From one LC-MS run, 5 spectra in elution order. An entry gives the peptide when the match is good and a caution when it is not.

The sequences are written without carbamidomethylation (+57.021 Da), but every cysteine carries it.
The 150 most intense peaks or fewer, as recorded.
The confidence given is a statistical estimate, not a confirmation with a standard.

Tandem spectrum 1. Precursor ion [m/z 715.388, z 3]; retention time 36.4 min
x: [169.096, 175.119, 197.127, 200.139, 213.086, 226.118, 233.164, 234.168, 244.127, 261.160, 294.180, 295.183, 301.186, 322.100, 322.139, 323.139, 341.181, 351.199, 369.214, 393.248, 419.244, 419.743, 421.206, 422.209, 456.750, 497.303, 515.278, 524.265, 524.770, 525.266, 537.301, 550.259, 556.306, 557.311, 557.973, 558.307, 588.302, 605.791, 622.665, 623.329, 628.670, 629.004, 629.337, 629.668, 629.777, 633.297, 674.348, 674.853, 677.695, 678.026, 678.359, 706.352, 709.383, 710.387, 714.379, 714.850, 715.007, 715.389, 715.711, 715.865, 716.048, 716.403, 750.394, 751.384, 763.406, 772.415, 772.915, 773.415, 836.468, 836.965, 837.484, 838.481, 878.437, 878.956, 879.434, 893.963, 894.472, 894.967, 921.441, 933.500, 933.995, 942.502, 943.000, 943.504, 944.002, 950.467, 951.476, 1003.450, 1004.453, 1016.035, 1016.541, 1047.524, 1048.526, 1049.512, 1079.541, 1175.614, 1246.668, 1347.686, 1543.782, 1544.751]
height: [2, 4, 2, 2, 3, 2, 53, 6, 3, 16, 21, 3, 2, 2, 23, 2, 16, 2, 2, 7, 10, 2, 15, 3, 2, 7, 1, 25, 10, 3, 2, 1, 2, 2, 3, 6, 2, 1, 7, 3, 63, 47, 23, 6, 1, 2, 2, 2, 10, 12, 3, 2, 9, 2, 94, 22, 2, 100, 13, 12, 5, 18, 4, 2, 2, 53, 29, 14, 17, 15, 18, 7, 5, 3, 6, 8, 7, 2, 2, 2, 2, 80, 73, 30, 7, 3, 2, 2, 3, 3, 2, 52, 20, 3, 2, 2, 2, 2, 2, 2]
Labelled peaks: internal-PA at 169.10, internal-PV at 197.13, internal-AK at 200.14, internal-PD at 213.09, a2 at 233.16, a2 M+1 at 234.17, internal-DK at 244.13, b2 at 261.16, internal-TAK at 301.19, b6-NH3^2 at 341.18, internal-PVTA at 369.21, internal-PVTAK at 497.30, y10^2 at 524.27, y10^2 M+1 at 524.77, internal-PDKPV at 537.30, y18^3 at 628.67, y18^3 M+1 at 629.00, y18^3 M+2 at 629.34, y18^3 M+3 at 629.67, y13^2 at 674.35, y13^2 M+1 at 674.85, y19^3 at 677.70, y19^3 M+1 at 678.03, y19^3 M+2 at 678.36, p-H2O^3 at 709.38, p^3 at 715.39, y7 at 750.39, y15-H2O^2 at 763.41, y15^2 at 772.42, y15^2 M+1 at 772.92, y15^2 M+2 at 773.42, y16^2 at 836.47, y16^2 M+1 at 836.97, y8 at 879.43, y17^2 at 893.96, y17^2 M+1 at 894.47, y17^2 M+2 at 894.97, y18-H2O^2 at 933.50, y18-H2O^2 M+1 at 934.00, y18^2 at 942.50, y18^2 M+1 at 943.00, y18^2 M+2 at 943.50, y18^2 M+3 at 944.00, y9 at 950.47, y9 M+1 at 951.48, y19^2 at 1016.04, y19^2 M+1 at 1016.54, y10 at 1047.52, y10 M+1 at 1048.53, y11 at 1175.61, y12 at 1246.67, y13 at 1347.69
Peptide: IFPDKPVTAKPAETR[Methyl]MGSGK
Match probability: 0.60
Close rivals: IFPDKPVTAKPAETRMGSGK[Methyl] - 0.10

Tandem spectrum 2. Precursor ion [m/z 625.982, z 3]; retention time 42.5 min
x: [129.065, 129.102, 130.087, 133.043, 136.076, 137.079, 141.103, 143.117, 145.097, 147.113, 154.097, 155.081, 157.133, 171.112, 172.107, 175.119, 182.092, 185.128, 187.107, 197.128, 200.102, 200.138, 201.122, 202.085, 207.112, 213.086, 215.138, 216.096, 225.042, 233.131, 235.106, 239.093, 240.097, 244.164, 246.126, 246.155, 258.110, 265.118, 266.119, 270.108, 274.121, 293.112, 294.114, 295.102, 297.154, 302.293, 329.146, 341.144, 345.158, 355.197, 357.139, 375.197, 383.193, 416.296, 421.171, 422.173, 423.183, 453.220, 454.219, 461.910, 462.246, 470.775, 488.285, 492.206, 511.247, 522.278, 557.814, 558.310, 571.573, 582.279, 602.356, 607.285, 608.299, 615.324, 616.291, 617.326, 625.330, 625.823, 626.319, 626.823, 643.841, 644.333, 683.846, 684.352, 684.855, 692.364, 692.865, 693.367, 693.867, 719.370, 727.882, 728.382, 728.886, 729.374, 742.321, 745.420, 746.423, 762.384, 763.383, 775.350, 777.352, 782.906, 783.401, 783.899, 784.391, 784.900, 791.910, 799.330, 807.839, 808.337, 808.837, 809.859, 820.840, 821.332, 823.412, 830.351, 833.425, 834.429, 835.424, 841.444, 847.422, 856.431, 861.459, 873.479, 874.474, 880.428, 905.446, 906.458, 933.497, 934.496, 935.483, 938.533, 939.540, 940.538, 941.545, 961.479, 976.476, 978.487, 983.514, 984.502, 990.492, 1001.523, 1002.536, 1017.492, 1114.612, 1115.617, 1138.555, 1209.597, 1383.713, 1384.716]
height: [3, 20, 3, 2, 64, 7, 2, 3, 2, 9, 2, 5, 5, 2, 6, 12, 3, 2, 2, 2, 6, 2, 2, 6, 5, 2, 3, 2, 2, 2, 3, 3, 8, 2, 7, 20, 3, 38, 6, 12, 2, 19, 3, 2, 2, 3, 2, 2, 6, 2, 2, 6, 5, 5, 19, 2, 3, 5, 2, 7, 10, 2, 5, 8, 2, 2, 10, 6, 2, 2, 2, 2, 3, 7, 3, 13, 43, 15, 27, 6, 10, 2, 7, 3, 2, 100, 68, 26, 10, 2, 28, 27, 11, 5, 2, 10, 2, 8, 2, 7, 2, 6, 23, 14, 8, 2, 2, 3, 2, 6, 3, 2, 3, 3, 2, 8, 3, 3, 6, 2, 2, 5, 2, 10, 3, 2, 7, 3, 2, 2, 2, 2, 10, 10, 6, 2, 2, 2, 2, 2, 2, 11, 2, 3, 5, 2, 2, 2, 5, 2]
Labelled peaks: imm Y at 136.08, imm Y M+1 at 137.08, internal-QA-CO at 172.11, y1 at 175.12, internal-QA at 200.10, internal-AK at 200.14, internal-EQ-H2O at 240.10, y2 at 246.16, internal-EQ at 258.11, a2 at 265.12, a2 M+1 at 266.12, b2 at 293.11, b2 M+1 at 294.11, internal-QAP at 297.15, internal-EQA at 329.15, y3 at 375.20, b3 at 421.17, b3 M+1 at 422.17, y4 at 488.29, b4 at 492.21, y5 at 617.33, y11^2 at 643.84, y12-NH3^2 at 683.85, y12-NH3^2 M+1 at 684.35, y12-NH3^2 M+2 at 684.86, y12^2 at 692.36, y12^2 M+1 at 692.87, y12^2 M+2 at 693.37, y12^2 M+3 at 693.87, y13-NH3^2 at 719.37, y13^2 at 727.88, y13^2 M+1 at 728.38, y13^2 M+2 at 728.89, y6 at 745.42, y6 M+1 at 746.42, y14-H2O^2 at 782.91, y14-NH3^2 at 783.40, y14-NH3^2 M+1 at 783.90, y14^2 at 791.91, y15-H2O^2 at 847.42, y15^2 at 856.43, y12 at 1383.71, y12 M+1 at 1384.72
Peptide: YEQAPNDIQAKEIEAR selected as M+1
Match probability: 0.98
Modified residues: none; Share of listed intensity explained: 56%; Cleavages seen: 11 of 15; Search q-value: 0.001

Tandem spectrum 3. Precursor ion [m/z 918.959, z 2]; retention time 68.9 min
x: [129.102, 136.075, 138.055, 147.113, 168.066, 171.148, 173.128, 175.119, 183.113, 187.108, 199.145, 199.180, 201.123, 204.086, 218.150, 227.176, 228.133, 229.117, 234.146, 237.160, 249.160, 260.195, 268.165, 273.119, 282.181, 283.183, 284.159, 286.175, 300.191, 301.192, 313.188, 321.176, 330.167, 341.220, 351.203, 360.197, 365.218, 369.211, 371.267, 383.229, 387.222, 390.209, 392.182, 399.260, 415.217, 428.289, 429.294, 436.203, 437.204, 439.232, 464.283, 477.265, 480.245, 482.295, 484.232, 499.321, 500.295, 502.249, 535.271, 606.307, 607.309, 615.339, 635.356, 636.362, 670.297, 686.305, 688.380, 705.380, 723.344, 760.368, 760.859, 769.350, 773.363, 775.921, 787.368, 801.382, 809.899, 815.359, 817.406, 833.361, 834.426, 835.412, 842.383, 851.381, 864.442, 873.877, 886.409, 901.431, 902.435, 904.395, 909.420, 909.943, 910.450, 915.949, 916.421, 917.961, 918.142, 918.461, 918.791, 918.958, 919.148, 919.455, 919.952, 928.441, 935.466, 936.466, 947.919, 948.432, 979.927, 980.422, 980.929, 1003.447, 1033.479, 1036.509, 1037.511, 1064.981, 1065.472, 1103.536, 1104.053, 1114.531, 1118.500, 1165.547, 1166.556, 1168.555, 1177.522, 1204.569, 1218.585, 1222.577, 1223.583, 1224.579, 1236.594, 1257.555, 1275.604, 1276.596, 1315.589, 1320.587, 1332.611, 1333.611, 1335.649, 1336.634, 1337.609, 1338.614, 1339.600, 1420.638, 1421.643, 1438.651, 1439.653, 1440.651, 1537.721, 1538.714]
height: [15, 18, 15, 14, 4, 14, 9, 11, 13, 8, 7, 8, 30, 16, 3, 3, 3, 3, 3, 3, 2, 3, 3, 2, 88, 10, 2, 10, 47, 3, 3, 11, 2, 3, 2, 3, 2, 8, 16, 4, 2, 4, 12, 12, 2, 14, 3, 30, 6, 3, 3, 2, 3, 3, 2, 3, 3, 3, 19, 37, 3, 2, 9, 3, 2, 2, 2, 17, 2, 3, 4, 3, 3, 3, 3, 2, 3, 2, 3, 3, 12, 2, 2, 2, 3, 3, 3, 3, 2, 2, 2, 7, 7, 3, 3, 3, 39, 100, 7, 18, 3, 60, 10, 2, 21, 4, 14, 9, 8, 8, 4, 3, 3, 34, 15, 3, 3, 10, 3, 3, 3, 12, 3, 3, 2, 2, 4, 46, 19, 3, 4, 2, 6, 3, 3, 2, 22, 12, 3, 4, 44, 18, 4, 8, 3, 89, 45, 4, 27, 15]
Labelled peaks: no assignments
Peptide: unidentified

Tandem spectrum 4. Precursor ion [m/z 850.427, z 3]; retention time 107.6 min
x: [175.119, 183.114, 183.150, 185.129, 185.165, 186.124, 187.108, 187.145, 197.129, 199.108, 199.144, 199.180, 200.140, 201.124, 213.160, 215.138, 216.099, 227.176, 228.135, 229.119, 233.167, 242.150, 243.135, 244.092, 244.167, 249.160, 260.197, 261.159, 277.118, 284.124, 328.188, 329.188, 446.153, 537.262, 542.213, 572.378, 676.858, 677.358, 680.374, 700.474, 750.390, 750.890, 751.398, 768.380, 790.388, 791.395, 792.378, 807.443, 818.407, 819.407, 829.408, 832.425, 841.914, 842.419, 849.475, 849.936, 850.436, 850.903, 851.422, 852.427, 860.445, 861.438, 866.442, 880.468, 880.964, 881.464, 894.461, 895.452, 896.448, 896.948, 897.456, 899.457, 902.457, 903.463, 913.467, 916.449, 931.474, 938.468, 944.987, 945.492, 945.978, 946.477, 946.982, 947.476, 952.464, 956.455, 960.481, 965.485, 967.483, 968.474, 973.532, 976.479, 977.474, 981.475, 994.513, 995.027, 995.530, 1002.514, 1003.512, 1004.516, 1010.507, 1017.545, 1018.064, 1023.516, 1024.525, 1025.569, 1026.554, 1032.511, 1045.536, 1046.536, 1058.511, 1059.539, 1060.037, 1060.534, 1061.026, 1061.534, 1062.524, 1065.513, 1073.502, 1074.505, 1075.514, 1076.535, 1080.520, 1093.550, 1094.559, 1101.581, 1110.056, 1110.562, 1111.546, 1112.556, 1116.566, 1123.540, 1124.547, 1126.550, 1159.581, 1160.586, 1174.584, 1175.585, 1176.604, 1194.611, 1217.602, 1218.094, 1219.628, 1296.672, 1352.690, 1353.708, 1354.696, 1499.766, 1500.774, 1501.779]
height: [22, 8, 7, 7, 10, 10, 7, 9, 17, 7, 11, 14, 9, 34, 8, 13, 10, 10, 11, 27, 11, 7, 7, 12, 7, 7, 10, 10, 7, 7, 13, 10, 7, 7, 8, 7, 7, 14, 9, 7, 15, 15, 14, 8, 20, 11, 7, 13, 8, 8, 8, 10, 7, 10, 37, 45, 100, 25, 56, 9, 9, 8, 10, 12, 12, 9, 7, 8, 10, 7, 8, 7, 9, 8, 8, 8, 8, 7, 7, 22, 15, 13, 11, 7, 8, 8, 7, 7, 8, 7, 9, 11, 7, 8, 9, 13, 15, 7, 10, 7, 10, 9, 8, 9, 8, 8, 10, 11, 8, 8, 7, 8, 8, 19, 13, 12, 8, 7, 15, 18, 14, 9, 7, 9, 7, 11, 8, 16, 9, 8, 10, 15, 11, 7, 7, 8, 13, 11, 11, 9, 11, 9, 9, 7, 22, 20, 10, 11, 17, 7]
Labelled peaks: b2-H2O at 183.11, y3^2 at 187.15, b2 at 201.12, y2 at 260.20, b5-H2O at 542.21, y6 at 572.38, y13^2 at 676.86, y13^2 M+1 at 677.36, y7 at 700.47, y14^2 at 750.39, y14^2 M+1 at 750.89, y14^2 M+2 at 751.40, y16^2 at 880.47, y16^2 M+1 at 880.96, y16^2 M+2 at 881.46, y17^2 at 944.99, y17^2 M+1 at 945.49, y18^2 at 994.51, y20^2 at 1116.57, y22^2 at 1217.60, y22^2 M+1 at 1218.09, y13 at 1352.69, y14 at 1499.77, y14 M+1 at 1500.77, y14 M+2 at 1501.78
Peptide: ISDN[Deamidated]EVEFLFGTTDYDKGAALLK selected as M+2
Match probability: 0.60
Close rivals: ISDNEVEFLFGTTDYDKGAALLK selected as M+3 - 0.20

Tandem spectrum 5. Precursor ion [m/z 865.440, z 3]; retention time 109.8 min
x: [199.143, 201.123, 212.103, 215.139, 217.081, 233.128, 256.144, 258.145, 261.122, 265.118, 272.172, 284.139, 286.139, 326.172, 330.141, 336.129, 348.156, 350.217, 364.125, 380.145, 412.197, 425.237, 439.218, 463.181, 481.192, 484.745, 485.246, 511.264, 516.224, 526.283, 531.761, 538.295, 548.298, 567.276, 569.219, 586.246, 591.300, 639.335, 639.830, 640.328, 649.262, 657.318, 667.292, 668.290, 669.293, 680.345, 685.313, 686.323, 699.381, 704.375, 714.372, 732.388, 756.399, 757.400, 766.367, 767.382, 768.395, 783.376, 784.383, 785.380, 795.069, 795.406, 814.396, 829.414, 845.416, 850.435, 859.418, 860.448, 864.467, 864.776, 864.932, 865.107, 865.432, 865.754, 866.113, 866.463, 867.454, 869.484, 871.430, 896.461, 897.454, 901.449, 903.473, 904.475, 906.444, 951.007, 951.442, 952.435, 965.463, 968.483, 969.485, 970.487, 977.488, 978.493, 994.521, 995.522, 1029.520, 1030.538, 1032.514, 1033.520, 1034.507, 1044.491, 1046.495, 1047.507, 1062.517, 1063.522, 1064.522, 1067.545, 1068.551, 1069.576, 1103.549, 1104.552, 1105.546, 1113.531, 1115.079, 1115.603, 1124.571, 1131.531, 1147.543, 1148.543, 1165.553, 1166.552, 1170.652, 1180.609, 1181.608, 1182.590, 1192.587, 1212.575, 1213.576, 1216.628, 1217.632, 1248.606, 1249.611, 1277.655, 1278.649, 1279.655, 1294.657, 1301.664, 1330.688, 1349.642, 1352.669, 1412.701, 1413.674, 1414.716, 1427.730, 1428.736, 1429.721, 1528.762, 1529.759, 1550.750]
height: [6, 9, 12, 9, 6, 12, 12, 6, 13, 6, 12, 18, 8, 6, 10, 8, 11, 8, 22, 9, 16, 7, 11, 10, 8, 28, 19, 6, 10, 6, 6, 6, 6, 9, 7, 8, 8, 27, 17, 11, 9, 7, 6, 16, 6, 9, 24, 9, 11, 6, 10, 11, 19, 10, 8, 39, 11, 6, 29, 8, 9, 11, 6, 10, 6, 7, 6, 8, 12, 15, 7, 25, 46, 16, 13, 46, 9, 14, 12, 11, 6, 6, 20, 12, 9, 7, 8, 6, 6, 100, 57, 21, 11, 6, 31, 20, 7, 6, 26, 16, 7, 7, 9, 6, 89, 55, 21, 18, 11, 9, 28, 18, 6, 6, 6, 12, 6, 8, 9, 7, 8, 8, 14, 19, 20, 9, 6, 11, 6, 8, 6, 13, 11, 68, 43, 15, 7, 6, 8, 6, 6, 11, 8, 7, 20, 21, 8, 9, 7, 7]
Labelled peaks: b2 at 201.12, internal-GDI at 286.14, internal-PVE at 326.17, internal-PVEV at 425.24, y8^2 at 484.75, y8^2 M+1 at 485.25, b5 at 526.28, y11-H2O^2 at 639.34, y11-H2O^2 M+1 at 639.83, y11-H2O^2 M+2 at 640.33, y5 at 699.38, y6 at 814.40, p-NH3^3 at 859.42, p^3 at 865.11, y7 at 871.43, y8-NH3 at 951.44, y8 at 968.48, y8 M+1 at 969.49, y8 M+2 at 970.49, y19^2 at 1034.51, y9 at 1067.55, y9 M+1 at 1068.55, y11-H2O at 1277.66, y11-H2O M+1 at 1278.65, y11-H2O M+2 at 1279.66, y12 at 1352.67, b14 at 1413.67
Peptide: SLPVEVTN[Deamidated]GTLEGDIVPGDITFYR selected as M+1
Match probability: 0.90
Modified residues: deamidation on N8; Share of listed intensity explained: 27%; Cleavages seen: 9 of 23

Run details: The proteins were cleaved with trypsin.